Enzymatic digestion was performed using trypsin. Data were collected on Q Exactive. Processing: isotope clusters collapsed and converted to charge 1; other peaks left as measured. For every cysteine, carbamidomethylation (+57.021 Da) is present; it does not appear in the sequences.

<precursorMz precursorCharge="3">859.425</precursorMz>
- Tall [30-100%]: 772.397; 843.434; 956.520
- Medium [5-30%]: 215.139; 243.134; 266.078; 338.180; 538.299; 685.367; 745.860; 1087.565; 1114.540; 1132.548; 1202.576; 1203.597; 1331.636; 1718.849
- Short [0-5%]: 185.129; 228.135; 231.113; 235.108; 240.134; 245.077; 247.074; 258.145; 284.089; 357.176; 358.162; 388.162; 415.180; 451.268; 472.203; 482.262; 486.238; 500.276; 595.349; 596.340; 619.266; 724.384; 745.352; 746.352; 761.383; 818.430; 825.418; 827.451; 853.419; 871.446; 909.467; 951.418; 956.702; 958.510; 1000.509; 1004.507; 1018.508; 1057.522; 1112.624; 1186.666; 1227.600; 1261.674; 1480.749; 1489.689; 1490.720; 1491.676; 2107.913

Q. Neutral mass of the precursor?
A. Computed: 2575.253 Da. Method: (m/z − 1.00728) × 3.

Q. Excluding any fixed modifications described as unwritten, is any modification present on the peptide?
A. Modifications to report: none.

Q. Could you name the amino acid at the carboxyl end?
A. R, that is, arginine.

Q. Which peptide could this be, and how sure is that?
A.
- ELEKIEEFGGLEDMIASFSLYR [secure, 99%]

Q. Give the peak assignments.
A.
  843.43 y7+
  772.40 y6+
  956.52 y8+
  685.37 y5+
  538.30 y4+
  1087.57 y9+
  1331.64 y11+
  1132.55 b10+
  1202.58 y10+
  243.13 b2+
  338.18 y2+
  215.14 a2+
  1114.54 b10-H2O+
  240.13 EK-H2O internal
  1018.51 b8+
  451.27 y3+
  1489.69 b13+
  1000.51 b8-H2O+
  871.45 b7+
  724.38 b6-H2O+
  185.13 IA internal
  745.35 b13++
  482.26 b4-H2O+
  595.35 b5-H2O+
  245.08 ED internal
  853.42 y15++
  596.34 b5-NH3+
  825.42 y7-H2O+
  358.16 LED internal
  228.14 GGL internal
  357.18 GGLE internal
  247.07 DM internal
  415.18 GLED internal
  1057.52 b9-H2O+
  235.11 SF internal
  500.28 b4+
  258.15 EK internal

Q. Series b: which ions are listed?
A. b2, b4, b7, b8, b10 and b13.

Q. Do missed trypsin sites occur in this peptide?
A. The peptide has 1, after K4.

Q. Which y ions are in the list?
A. y2, y3, y4, y5, y6, y7, y8, y9, y10, y11 and y15.